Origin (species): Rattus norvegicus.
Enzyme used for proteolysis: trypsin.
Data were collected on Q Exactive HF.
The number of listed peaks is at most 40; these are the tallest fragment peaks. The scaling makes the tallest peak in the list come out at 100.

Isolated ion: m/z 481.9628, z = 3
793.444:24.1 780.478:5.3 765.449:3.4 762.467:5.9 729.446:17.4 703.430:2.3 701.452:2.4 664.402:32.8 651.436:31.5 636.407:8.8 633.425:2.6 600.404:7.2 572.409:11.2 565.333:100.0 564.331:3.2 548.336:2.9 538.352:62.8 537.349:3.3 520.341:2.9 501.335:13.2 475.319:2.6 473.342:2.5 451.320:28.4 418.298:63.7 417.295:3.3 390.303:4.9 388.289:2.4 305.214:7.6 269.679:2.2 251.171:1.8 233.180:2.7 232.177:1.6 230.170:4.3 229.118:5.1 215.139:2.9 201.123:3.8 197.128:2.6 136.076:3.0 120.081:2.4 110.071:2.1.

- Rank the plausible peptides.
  {"[TMTpro]-LM[Oxidation]VELSK[TMTpro]": "98%"}

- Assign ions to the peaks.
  {"y1": 451.32, "y2": 538.35, "y2++": 269.68, "y3": 651.44, "y4": 780.48, "b1": 418.30, "b2": 565.33, "b3": 664.40, "b4": 793.44, "y2-H2O": 520.34, "y3-H2O": 633.43, "y4-H2O": 762.47, "b2-CH4SO": 501.34, "b3-CH4SO": 600.40, "b4-CH4SO": 729.45, "a1": 390.30, "a3": 636.41, "a4": 765.45, "int LS": 201.12, "int VE": 229.12, "tag ion": 305.21}

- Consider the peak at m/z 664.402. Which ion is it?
  It is b3 at m/z 664.402: the first 3 residues (LMV), charge 1+.

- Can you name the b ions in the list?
  b1, b2, b3 and b4.

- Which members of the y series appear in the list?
  y1, y2, y3 and y4.

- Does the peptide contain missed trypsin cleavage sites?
  Missed cleavages: none.